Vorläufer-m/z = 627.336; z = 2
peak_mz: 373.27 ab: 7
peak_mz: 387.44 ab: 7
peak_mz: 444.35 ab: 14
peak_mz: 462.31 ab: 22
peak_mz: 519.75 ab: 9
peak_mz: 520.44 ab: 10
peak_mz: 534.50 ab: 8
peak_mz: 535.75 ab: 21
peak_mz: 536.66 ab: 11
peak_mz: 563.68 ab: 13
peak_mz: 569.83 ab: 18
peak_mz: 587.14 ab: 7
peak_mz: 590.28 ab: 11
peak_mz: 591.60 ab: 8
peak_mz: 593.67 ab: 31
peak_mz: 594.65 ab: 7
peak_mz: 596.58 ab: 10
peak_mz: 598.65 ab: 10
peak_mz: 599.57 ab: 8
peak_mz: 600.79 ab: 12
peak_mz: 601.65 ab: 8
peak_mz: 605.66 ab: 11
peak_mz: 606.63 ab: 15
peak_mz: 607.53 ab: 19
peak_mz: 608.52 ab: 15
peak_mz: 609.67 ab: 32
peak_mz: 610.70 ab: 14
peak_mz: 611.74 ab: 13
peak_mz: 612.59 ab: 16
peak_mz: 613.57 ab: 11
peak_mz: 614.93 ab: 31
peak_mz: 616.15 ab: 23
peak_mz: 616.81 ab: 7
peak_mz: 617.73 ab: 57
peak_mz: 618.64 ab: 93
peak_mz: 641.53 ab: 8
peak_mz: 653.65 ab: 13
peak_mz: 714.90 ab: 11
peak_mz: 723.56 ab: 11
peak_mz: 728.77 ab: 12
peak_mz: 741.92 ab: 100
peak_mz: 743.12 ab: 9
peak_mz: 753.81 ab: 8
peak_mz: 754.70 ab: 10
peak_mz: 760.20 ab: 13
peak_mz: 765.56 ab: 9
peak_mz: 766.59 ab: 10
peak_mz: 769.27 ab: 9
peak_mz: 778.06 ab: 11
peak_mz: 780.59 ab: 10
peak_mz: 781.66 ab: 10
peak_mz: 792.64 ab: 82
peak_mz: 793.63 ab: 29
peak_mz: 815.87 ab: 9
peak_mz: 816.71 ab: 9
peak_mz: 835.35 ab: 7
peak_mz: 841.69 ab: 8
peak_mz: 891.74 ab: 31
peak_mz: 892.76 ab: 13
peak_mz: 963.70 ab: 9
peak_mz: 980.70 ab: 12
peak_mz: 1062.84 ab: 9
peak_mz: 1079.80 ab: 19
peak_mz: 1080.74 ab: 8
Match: GASFVYNQLVR
How sure: secure
Modified residues: none
Elemental formula: C57H88N16O16
Calculated mass: 1252.6564 Da
Explained intensity: 33%
Backbone bonds with an ion: 6 of 10
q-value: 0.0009
Observed mass: 1252.657 Da
Peak assignments:
618.64 precursor-H2O++
792.64 y(6)+
891.74 y(7)+
793.63 y(6)+ 13C
462.31 b(5)+
1079.80 b(10)+
607.53 b(6)-H2O+
444.35 b(5)-H2O+
563.68 y(9)++
892.76 y(7)+ 13C
980.70 b(9)+
963.70 b(9)-NH3+
1080.74 b(10)+ 13C
387.44 y(3)+

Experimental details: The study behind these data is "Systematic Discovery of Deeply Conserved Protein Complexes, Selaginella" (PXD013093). The sample was taken from Selaginella moellendorffii. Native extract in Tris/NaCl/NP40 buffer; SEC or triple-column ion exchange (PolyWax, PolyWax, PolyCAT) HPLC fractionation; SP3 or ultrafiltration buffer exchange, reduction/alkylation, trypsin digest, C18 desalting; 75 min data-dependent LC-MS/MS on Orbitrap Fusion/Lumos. Protein cleavage by trypsin. The data come from Orbitrap Fusion Lumos. Fragment masses are of low resolution, good to about 0.5 m/z.